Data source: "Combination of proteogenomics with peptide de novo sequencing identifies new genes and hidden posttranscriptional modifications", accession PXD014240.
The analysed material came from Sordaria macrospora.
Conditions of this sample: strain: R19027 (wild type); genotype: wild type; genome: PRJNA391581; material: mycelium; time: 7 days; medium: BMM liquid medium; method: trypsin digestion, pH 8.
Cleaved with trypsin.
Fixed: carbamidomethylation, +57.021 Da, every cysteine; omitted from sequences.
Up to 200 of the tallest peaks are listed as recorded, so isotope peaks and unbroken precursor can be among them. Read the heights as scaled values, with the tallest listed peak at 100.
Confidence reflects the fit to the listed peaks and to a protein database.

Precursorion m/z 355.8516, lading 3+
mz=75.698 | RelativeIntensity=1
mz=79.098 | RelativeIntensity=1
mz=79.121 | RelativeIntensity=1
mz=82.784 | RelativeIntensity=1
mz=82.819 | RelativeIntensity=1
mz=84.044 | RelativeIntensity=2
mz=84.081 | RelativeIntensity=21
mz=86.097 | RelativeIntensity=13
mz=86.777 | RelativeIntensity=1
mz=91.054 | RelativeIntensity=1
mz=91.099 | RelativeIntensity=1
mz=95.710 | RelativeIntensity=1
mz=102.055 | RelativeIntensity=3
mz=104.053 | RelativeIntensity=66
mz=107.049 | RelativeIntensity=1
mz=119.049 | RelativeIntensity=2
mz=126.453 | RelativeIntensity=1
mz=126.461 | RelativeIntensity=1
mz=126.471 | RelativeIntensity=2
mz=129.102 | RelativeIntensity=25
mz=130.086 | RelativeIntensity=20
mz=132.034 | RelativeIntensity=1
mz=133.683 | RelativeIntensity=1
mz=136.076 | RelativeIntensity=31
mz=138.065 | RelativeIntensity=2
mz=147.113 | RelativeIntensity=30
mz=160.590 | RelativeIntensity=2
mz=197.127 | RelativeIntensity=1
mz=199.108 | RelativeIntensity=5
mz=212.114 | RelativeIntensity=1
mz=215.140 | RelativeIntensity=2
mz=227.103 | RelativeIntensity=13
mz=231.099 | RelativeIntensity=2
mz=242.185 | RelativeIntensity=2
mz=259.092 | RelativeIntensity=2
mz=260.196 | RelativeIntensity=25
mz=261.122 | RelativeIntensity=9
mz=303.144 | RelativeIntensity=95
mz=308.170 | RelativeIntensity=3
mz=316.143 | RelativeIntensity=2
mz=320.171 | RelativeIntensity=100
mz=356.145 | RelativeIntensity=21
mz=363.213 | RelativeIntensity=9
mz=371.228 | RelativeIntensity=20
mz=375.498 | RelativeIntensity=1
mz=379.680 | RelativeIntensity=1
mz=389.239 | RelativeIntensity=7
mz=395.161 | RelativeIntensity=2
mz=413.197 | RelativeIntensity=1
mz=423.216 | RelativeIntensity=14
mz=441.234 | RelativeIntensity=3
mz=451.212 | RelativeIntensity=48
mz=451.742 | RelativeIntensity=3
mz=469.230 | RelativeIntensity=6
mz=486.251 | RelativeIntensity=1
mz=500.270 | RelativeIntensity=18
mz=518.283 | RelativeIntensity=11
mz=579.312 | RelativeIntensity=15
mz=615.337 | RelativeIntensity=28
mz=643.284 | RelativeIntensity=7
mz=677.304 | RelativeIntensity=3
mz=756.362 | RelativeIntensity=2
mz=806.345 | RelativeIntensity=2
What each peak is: y(1) at 147.113; y(2) at 260.196; y(3) at 389.239; y(4) at 518.283; y(5) at 615.337; y(5)++ at 308.170; y(7)++ at 451.742; b(2) at 320.171; b(2)++ at 160.590; b(3) at 451.212; b(5) at 677.304; b(6) at 806.345; y(1)-H2O at 129.102; y(1)-NH3 at 130.086; y(2)-H2O at 242.185; y(3)-H2O at 371.228; y(4)-H2O at 500.270; b(2)-NH3 at 303.144; b(6)-NH3++ at 395.161; a(3) at 423.216; internal PE-CO at 199.108; internal PE at 227.103; internal EE-CO at 231.099; internal EE at 259.092; internal PEE at 356.145; internal PEEL at 469.230; imm. E-H2O at 84.044; imm. K-NH3 at 84.081; imm. L/I at 86.097; imm. E at 102.055; imm. M at 104.053; imm. Y at 136.076
Proposed sequence: YRMPEELK 99%
PTMs: none
Calculated monoisotopic mass: 1064.5325 Da
Protein match: Phosphotransferase (SMACR_05818, A0A8S8ZJH6)
Protein positions: 143-150
Precursor neutral mass: 1064.533 Da
Order taken from the database: none